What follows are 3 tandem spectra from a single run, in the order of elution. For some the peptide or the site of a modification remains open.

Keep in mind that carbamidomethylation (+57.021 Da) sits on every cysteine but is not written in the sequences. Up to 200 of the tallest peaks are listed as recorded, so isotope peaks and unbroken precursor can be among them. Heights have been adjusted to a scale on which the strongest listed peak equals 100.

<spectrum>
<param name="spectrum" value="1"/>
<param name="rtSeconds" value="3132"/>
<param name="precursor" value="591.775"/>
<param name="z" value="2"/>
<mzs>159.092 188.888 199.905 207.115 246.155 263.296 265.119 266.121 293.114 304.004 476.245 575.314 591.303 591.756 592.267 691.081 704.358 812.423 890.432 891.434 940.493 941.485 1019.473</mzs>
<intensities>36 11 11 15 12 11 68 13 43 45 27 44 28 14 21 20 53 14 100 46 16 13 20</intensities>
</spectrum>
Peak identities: 890.43 (y7), 265.12 (a2), 704.36 (y6), 891.43 (y7 isotope), 575.31 (y5), 293.11 (b2), 159.09 (W immonium), 476.25 (y4), 1019.47 (y8), 266.12 (a2 isotope), 246.16 (y2)
Assignment: YEWEVTEAR (confident)
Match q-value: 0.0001

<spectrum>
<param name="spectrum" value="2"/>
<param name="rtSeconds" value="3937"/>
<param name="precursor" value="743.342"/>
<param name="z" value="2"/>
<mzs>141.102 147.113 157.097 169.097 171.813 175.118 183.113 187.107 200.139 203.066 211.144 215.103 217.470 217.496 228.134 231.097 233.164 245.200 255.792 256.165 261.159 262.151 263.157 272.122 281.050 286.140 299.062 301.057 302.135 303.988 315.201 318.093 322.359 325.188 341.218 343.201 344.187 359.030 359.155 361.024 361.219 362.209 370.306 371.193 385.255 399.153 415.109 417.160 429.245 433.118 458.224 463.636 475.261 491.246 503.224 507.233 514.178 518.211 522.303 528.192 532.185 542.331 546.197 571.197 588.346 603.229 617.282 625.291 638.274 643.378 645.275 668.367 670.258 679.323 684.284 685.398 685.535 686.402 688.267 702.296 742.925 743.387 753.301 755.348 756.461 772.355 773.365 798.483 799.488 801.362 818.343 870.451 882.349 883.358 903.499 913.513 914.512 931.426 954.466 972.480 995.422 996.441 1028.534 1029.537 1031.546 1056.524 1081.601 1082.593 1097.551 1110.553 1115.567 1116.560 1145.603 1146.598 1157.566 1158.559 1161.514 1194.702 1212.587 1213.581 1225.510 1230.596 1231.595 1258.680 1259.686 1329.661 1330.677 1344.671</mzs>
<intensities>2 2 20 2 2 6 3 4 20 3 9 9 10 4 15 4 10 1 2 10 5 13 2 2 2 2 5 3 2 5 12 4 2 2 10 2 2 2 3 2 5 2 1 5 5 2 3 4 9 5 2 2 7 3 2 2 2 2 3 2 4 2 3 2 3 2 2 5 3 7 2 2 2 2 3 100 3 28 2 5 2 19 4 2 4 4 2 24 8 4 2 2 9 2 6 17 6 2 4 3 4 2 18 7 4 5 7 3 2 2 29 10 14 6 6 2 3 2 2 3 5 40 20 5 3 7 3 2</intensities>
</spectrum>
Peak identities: 233.16 (a2), 882.35 (y8), 175.12 (y1), 1225.51 (y11), 261.16 (b2), 753.30 (y7), 995.42 (y9), 638.27 (y6), 1161.51 (y11-64), 491.25 (b4), 931.43 (y9-64), 818.34 (y8-64), 883.36 (y8 isotope), 362.21 (b3), 507.23 (y5)
Assignment: FITEIEDMGGM(ox)AR (possible); FITEIEDM(ox)GGMAR (unlikely)
Localization is not certain.
Further peaks fit a co-eluting peptide: NLINQM(ox)LTINPAK, charge 2, m/z 743.41; its peaks: 147.11 (y1), 228.13 (b2), 315.20 (y3), 341.22 (b3), 429.25 (y4), 542.33 (y5), 643.38 (y6), 756.46 (y7), 903.50 (y8), 1145.60 (y10), 1258.68 (y11)

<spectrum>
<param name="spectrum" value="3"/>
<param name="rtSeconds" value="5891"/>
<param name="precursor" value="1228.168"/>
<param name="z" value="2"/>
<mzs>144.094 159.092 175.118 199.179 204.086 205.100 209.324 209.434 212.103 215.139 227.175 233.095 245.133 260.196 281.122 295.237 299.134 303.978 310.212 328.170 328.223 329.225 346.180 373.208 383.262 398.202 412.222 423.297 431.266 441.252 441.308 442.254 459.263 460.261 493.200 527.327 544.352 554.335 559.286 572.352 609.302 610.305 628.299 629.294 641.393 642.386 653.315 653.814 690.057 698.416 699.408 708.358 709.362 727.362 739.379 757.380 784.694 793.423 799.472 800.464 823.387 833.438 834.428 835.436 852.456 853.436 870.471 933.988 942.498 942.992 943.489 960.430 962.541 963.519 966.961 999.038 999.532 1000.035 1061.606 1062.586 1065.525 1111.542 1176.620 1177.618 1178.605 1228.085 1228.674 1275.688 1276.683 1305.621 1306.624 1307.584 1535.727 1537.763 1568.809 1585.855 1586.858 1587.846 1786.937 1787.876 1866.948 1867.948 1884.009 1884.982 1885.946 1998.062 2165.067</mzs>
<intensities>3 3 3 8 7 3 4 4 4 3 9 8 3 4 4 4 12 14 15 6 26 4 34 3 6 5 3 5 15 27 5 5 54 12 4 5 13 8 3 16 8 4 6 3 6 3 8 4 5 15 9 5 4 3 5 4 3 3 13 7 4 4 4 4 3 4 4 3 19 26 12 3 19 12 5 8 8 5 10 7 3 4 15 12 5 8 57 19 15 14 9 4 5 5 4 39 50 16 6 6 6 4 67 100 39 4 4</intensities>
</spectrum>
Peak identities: 1884.01 (y18), 459.26 (b4), 1586.86 (y15 isotope), 1585.86 (y15), 346.18 (ITM internal), 441.25 (b4-18), 942.99 (y18^2 isotope), 328.22 (b3), 962.54 (y9), 1275.69 (y12), 942.50 (y18^2), 572.35 (b5), 431.27 (a4), 698.42 (y7), 1176.62 (y11), 1276.68 (y12 isotope), 310.21 (b3-18), 799.47 (y8), 544.35 (y5), 299.13 (PSN internal), 943.49 (y18^2 2nd isotope), 1177.62 (y11 isotope), 1061.61 (y10), 227.18 (b2), 554.34 (b5-18), 609.30 (PSNPNV internal), 233.10 (TM internal), 999.04 (y19^2), 999.53 (y19^2 isotope), 199.18 (a2), 1786.94 (y17), 1866.95 (y18-17), 328.17 (ITM-18 internal), 641.39 (y6), 442.25 (b4-18 isotope), 527.33 (y5-17), 1000.04 (y19^2 2nd isotope), 281.12 (PSN-18 internal), 1867.95 (y18-17 isotope), 212.10 (NP internal), 1568.81 (y15-17), 870.47 (b8), 610.31 (PSNPNV internal isotope), 260.20 (y2), 329.23 (b3 isotope), 853.44 (b8-17), 205.10 (TM-28 internal), 215.14 (IT internal), 412.22 (LPSN internal), 793.42 (y15^2), 852.46 (b8-18), 933.99 (y18-17^2), 245.13 (ML internal)
Assignment: IITMLPSNPNVVDVYTGPNGILK (confident)
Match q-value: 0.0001

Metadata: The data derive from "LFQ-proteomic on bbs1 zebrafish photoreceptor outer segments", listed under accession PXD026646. Species of origin: Danio rerio. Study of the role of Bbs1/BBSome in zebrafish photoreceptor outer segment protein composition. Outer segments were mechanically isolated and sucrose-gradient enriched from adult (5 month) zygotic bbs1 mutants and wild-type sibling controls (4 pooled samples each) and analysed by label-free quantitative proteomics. Sample conditions: material: photoreceptor outer segments (retina); genotype: bbs1 knockout; time: adult, 5 months; extract: sucrose gradient enriched outer segments. Protease: trypsin. For these measurements the instrument was Q Exactive HF and fragmentation was done by HCD.